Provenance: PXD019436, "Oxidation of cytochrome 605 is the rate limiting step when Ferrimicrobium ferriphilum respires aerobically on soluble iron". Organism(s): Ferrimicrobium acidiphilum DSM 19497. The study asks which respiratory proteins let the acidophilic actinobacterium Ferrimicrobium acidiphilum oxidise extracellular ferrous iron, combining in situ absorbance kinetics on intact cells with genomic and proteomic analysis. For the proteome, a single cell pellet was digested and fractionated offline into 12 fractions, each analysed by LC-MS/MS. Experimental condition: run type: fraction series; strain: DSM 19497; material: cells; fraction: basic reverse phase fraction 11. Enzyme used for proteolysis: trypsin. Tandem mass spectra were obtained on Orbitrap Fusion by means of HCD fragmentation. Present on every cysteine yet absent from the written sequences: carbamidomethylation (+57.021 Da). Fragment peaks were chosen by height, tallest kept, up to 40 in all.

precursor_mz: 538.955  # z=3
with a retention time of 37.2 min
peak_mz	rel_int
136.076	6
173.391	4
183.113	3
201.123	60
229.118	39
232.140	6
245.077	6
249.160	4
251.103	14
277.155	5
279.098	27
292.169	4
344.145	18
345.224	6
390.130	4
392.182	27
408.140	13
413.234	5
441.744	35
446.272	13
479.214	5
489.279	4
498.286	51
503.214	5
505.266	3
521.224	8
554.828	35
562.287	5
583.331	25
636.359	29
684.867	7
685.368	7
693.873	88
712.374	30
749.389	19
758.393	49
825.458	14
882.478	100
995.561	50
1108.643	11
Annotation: 136.08 imm Y, 201.12 a(2), 229.12 b(2), 232.14 y(2), 245.08 internal ED, 249.16 internal YL-CO, 251.10 internal DY-CO, 277.16 internal YL, 279.10 internal DY, 292.17 y(5)²⁺, 344.15 b(3), 345.22 y(3), 390.13 internal EDY-H2O, 392.18 internal DYL, 408.14 internal EDY, 413.23 y(7)²⁺, 441.74 y(8)²⁺, 446.27 y(4), 489.28 y(9)-H2O²⁺, 498.29 y(9)²⁺, 505.27 internal DYLL, 521.22 internal EDYL, 554.83 y(10)²⁺, 583.33 y(5), 636.36 y(11)²⁺, 684.87 y(12)-H2O²⁺, 685.37 y(12)-H2O²⁺ 13C, 693.87 y(12)²⁺, 712.37 y(6), 749.39 y(13)-H2O²⁺, 758.39 y(13)²⁺, 825.46 y(7), 882.48 y(8), 995.56 y(9), 1108.64 y(10)
Proposed sequence: VEDYLLGLEHTLGR
Estimated confidence: very high
Competing matches: none
Mods: none
Molecular formula: C72H115N19O23
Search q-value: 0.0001
From protein: Exodeoxyribonuclease 7 large subunit (xseA, A0A0D8FT59)
Protein positions: 278-291
Stretches of unproven order: G13-R14